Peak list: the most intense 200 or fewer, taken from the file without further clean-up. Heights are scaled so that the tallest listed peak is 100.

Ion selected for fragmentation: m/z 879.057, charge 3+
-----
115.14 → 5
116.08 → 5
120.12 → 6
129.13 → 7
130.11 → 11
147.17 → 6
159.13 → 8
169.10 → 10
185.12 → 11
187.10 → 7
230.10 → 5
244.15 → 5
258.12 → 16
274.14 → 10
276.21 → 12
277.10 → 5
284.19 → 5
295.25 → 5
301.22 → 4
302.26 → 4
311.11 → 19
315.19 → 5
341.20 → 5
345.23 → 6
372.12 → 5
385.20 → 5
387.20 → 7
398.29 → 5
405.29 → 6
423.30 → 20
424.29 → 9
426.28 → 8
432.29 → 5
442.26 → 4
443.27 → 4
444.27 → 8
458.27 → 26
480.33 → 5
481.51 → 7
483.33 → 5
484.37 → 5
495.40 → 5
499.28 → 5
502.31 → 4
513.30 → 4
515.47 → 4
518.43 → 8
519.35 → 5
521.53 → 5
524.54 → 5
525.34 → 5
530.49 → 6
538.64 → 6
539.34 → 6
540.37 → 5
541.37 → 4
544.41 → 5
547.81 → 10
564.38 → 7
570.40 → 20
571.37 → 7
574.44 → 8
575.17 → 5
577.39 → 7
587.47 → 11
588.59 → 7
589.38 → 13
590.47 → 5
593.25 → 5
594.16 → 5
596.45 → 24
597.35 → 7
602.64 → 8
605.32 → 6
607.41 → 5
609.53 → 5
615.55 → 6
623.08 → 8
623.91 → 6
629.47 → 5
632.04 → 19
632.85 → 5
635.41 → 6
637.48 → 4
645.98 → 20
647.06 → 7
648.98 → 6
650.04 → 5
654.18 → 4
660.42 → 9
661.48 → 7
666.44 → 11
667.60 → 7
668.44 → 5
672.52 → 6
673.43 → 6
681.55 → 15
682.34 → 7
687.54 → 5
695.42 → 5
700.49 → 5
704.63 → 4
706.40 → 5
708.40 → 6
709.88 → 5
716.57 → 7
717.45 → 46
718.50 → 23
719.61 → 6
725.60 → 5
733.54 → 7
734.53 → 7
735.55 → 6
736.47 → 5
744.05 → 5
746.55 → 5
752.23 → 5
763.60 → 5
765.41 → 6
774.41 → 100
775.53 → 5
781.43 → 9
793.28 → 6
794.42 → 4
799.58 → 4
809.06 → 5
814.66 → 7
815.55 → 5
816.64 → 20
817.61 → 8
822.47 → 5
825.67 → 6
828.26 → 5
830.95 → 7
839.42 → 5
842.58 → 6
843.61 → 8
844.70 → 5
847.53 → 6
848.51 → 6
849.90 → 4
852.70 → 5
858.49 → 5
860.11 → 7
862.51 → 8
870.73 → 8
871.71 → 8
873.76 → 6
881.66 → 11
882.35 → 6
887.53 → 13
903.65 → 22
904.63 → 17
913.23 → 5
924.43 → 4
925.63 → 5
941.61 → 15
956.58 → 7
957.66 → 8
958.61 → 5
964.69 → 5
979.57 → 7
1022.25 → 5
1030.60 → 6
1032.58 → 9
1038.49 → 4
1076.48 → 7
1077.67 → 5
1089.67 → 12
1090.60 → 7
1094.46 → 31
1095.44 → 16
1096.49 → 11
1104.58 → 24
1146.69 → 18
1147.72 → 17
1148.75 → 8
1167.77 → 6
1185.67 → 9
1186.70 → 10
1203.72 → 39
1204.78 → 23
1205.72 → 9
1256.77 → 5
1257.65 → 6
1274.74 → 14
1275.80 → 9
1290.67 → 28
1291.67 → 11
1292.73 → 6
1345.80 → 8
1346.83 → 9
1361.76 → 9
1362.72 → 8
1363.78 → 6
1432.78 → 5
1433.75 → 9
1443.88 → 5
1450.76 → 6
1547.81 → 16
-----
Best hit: DWM(+15.99)GSDRDDPVAAGGGESVGAALEEK - firm
Modifications: oxidation on M3; Intensity explained: 32%; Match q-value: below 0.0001; Neutral mass: 2634.149 Da
Peak identities: 147.17 y1+; 159.13 imm. W; 274.14 a2+; 276.21 y2+; 284.19 b2-H2O+; 302.26 b2+; 405.29 y3+; 518.43 y4+; 547.81 b9++; 589.38 y5+; 590.47 y5+ M+1; 593.25 b5+; 596.45 b10++; 645.98 b11++; 660.42 y6+; 681.55 b12++; 717.45 y7+; 718.50 y7+ M+1; 816.64 y8+; 817.61 y8+ M+1; 903.65 y9+; 1032.58 y10+; 1076.48 b9-H2O+; 1077.67 b9-H2O+ M+1; 1089.67 y11+; 1090.60 y11+ M+1; 1094.46 b9+; 1095.44 b9+ M+1; 1146.69 y12+; 1185.67 y13-H2O+; 1186.70 y13-NH3+; 1203.72 y13+; 1204.78 y13+ M+1; 1274.74 y14+; 1275.80 y14+ M+1; 1290.67 b11+; 1291.67 b11+ M+1; 1345.80 y15+; 1346.83 y15+ M+1; 1361.76 b12+; 1362.72 b12+ M+1; 1432.78 b13+

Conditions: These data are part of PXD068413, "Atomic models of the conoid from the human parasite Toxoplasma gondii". Species: Toxoplasma gondii. Cleavage enzyme: trypsin. MS/MS acquired on Orbitrap Eclipse. Fragment m/z values are accurate only to about 0.5.